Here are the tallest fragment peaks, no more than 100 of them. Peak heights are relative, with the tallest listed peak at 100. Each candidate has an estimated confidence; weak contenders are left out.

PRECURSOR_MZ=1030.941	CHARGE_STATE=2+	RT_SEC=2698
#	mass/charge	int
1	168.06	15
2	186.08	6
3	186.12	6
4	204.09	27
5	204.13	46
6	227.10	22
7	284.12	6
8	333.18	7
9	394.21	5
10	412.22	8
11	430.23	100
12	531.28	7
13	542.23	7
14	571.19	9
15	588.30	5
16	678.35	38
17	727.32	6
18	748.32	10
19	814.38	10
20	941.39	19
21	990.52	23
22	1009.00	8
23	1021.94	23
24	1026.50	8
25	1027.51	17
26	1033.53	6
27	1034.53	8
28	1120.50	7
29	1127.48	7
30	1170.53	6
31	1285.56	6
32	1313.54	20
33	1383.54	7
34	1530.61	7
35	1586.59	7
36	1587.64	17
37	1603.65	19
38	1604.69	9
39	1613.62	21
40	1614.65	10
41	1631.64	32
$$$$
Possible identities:
1) ASC[+57.0215]DHVRDWWC[+57.0215]GTPEGK - confident, 99%
Calculated monoisotopic mass: 2059.8629 Da; Share of listed intensity explained: 65%; Bonds covered: 10 of 16; Neutral mass: 2059.867 Da; Order not shown by the fragments: A1-D4, V6-D8, G16-K17
Peak annotations: 186.12 -> y2-H2O, 204.13 -> y2, 227.10 -> int. PE, 284.12 -> int. PEG, 333.18 -> y3, 412.22 -> y4-H2O, 430.23 -> y4, 531.28 -> y5, 571.19 -> b5, 588.30 -> y6, 748.32 -> y7, 814.38 -> y13(2+), 941.39 -> b8, 1021.94 -> prec-H2O(2+), 1120.50 -> y9, 1127.48 -> b9, 1285.56 -> a10, 1313.54 -> b10, 1530.61 -> b12, 1603.65 -> a13, 1613.62 -> b13-H2O, 1614.65 -> b13-NH3, 1631.64 -> b13

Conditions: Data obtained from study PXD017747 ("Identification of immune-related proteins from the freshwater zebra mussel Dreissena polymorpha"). The biological material was derived from Dreissena polymorpha. The digestion used trypsin. Spectrometer: Q Exactive HF.